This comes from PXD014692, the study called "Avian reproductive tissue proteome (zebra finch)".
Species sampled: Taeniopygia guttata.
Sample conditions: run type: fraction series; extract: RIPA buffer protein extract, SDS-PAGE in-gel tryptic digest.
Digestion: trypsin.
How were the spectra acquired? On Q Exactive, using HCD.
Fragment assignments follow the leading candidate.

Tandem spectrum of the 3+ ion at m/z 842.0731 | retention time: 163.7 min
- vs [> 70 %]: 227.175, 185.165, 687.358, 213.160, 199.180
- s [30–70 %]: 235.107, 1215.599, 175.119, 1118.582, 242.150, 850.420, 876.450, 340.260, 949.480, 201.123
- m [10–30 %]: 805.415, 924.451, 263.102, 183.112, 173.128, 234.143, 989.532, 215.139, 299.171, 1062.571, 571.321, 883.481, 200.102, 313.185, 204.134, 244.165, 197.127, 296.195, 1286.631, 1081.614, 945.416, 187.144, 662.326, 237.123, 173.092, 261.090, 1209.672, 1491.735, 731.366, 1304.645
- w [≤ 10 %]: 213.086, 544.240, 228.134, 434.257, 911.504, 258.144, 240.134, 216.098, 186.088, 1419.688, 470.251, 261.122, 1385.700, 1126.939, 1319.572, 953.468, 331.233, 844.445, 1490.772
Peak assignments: y2 at 234.143; y4 at 434.257; y5 at 571.321; y7 at 805.415; y8 at 876.450; y9 at 989.532; y10 at 1118.582; y13 at 1419.688; y14 at 1490.772; y17++ at 924.451; b2 at 213.160; a2 at 185.165; internal PPYAD at 544.240
ID: VLMEM(ox)GPPYADSVELASFHSISK - more likely than not; or VLM(ox)EMGPPYADSVELASFHSISK - less likely
The fragments leave the site open.
Protein's organism: Taeniopygia guttata; Observed mass: 2523.197 Da